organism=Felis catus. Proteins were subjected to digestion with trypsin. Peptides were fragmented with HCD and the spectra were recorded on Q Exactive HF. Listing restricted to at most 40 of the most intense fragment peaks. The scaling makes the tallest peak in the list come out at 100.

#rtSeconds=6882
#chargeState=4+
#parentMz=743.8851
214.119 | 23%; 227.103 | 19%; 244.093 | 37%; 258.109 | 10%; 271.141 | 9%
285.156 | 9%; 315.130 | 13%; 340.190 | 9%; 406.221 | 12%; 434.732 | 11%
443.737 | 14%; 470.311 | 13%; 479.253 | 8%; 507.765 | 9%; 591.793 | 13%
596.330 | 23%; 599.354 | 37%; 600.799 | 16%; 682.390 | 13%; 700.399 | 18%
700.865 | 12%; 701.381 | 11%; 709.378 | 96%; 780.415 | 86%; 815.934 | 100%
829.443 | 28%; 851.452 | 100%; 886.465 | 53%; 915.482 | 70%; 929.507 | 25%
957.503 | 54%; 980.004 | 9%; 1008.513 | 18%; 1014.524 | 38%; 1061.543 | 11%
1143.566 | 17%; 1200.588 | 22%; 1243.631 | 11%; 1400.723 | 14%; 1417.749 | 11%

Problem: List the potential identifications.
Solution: {"RLSLETEGAGEGAAAAAPELSALEEAFRR": "99%"}

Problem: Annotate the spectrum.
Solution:
596.33 → y10²⁺
1417.75 → y12
709.38 → y12²⁺
780.42 → y14²⁺
815.93 → y15²⁺
851.45 → y16²⁺
915.48 → y18²⁺
980.00 → y19²⁺
1008.51 → y20²⁺
470.31 → b4
599.35 → b5
700.40 → b6
829.44 → b7
886.47 → b8
443.74 → b8²⁺
957.50 → b9
479.25 → b9²⁺
1014.52 → b10
507.77 → b10²⁺
1143.57 → b11
1200.59 → b12
600.80 → b12²⁺
1061.54 → y9-NH3
1400.72 → y12-NH3
700.87 → y12-NH3²⁺
682.39 → b6-H2O
406.22 → b7-H2O²⁺
434.73 → b8-H2O²⁺
591.79 → b12-H2O²⁺
929.51 → a9
214.12 → internal AAA
227.10 → internal PE
244.09 → internal GEG
258.11 → internal EGA
271.14 → internal GAAA
285.16 → internal AAAA
315.13 → internal EGAG
340.19 → internal PEL

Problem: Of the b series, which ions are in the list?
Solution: b4, b5, b6, b7, b8, b9, b10, b11 and b12.